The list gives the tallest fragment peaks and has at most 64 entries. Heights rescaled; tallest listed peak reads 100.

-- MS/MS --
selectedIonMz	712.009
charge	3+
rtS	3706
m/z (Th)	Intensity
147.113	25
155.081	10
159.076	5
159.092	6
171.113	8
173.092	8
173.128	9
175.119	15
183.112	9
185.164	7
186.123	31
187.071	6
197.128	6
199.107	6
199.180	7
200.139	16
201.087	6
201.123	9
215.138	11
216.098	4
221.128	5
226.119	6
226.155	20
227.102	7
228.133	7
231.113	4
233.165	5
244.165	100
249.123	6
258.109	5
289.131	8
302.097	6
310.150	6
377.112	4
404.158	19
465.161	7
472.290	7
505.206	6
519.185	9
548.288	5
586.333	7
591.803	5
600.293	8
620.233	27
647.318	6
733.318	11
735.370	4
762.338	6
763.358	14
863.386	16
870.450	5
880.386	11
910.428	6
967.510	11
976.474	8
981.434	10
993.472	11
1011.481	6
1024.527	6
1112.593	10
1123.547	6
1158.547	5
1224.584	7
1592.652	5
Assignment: [Carbamidomethyl]-KIGDEYFTFITDC[Carbamidomethyl]KDPK
Confidence: 0.65
Next best: K[Carbamidomethyl]IGDEYFTFITDC[Carbamidomethyl]KDPK, probability 0.20
These differ only in where the modification sits.
Source protein: T-complex protein 1 subunit gamma (CCT3, P49368) | Protein's organism: Homo sapiens | Precursor neutral mass: 2133.005 Da
Fragment ions for the leading candidate: 147.113 is y1; 186.123 is b1; 226.155 is y2-H2O; 244.165 is y2; 302.097 is int(GDE); 377.112 is int(TDC[Carbamidomethyl]); 404.158 is int(DC[Carbamidomethyl]K); 465.161 is int(GDEY); 505.206 is int(TDC[Carbamidomethyl]K); 519.185 is int(DC[Carbamidomethyl]KD); 600.293 is b5; 647.318 is y5; 735.370 is a6; 762.338 is y6; 763.358 is b6; 863.386 is y7; 910.428 is b7; 976.474 is y8; 993.472 is b8-H2O; 1011.481 is b8; 1123.547 is y9; 1158.547 is b9; 1224.584 is y10

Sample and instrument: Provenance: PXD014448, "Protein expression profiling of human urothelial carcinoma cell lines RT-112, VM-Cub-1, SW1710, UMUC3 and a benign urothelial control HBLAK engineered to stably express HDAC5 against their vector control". Sample source (organism): Homo sapiens. Recorded for this sample: strain: SW1710; material: cultured cells; genotype: HDAC5 overexpression (lentiviral); health: urothelial carcinoma; medium: DMEM GlutaMAX with 10% fetal calf serum. The digesting enzyme was trypsin. Precursors were fragmented using HCD; instrument: Q Exactive.